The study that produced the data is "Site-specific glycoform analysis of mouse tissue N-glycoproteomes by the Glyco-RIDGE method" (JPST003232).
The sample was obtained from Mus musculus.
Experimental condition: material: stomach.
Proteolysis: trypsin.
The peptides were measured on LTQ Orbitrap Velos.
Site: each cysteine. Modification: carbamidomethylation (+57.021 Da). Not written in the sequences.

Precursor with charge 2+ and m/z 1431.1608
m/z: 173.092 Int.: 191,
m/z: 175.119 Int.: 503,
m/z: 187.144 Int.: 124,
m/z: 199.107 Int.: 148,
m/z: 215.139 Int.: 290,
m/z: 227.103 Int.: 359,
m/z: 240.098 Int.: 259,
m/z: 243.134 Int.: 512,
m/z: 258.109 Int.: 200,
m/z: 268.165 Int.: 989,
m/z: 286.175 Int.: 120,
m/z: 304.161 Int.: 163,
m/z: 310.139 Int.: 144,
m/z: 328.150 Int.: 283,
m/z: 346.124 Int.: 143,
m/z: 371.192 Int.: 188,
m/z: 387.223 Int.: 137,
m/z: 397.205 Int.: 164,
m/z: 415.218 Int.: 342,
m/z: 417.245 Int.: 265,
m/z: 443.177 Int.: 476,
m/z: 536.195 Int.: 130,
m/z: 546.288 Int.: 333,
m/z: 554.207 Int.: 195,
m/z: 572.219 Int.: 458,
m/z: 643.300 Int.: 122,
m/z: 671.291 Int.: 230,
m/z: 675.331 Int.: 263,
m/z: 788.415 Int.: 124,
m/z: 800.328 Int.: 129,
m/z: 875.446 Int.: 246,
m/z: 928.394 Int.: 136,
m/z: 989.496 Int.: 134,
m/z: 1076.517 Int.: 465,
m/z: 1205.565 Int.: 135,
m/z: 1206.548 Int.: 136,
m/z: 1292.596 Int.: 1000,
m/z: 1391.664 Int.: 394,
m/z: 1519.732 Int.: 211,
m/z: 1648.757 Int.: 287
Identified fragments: y1 175.119, y2 304.161, y3 417.245, y4 546.288, y5 675.331, y6 788.415, y7 875.446, y8 989.496, y9 1076.517, y10 1205.565, y11 1292.596, y12 1391.664, y13 1519.732, y14 1648.757, b2 173.092, b3 286.175, b4 415.218, b3-H2O 268.165, b4-H2O 397.205, a4 387.223, internal-TL-CO 187.144, internal-PE-CO 199.107, internal-TL 215.139, internal-PE 227.103, internal-EQ-H2O 240.098, internal-LE 243.134, internal-EQ 258.109, internal-PET-H2O 310.139, internal-PET 328.150, internal-ETD 346.124, internal-LEQ 371.192, internal-PETD 443.177, internal-PETDE 572.219, internal-PETDEV 671.291
Potential peptides: {"ATLEQPETDEVEQVSESNSIEELER": "high"}
Modified residues: none
Matched intensity: 92%
Taxon: Mus musculus
Observed mass: 2860.307 Da